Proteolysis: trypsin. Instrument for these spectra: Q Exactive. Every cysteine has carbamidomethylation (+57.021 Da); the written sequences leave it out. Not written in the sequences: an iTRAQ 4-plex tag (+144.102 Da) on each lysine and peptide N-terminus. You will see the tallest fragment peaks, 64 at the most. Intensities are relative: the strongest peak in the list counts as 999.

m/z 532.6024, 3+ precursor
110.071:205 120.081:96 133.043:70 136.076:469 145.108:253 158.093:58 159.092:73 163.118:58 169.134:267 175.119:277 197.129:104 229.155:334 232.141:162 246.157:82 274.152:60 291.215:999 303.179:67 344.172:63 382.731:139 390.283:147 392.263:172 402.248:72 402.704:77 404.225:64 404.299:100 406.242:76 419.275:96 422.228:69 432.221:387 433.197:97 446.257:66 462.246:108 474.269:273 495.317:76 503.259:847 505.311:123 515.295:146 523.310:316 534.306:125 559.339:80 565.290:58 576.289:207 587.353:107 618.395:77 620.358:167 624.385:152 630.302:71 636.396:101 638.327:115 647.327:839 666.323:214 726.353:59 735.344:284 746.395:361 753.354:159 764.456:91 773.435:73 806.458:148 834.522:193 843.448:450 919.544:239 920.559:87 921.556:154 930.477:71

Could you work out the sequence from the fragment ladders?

Converting the precursor at m/z 532.6024 (3+) to neutral mass gives 1594.785 Da.

y ions in order from the C-terminus, measured from water plus a proton (19.018):
y1 175.119: +156.101 = R
y3 462.246: +287.127 = perhaps M + R, or T + W (order unknown)
y4 576.289: +114.043 = N
y5 647.327: +71.038 = A
y6 746.395: +99.068 = V
y7 843.448: +97.053 = P
y8 930.477: +87.029 = S
Last y ion to MH+: 665.32 = residues not identified by this step

b-ion ladder, read starting at the N-terminus, from a single proton (1.007):
b1 232.141: +231.134 = S with the terminal +144.10
b2 303.179: +71.038 = A
b3 432.221: +129.042 = E
b4 503.259: +71.038 = A
b5 666.323: +163.064 = Y
b6 753.354: +87.031 = S

Putting the steps together: SAEAYSPVAN[287.127]R. This is not a full sequence.

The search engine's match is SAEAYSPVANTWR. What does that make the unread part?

287.127: TW, 287.127 by calculation
Whole peptide: calculated 1594.786 Da, measured 1594.785.

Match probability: 0.99
Fragment ions:
503.26: b_4
647.33: y_5
136.08: imm Y
843.45: y_7
432.22: b_3
746.40: y_6
735.34: b_6-H2O
175.12: y_1
169.13: int(PV-CO)
145.11: cleaved tag
666.32: b_5
576.29: y_4
232.14: b_1
753.35: b_6
638.33: a_5
462.25: y_3
197.13: int(PV)
159.09: imm W
630.30: y_5-NH3
930.48: y_8
422.23: y_7(2+)
303.18: b_2
404.23: a_3
344.17: y_2-NH3
158.09: y_1-NH3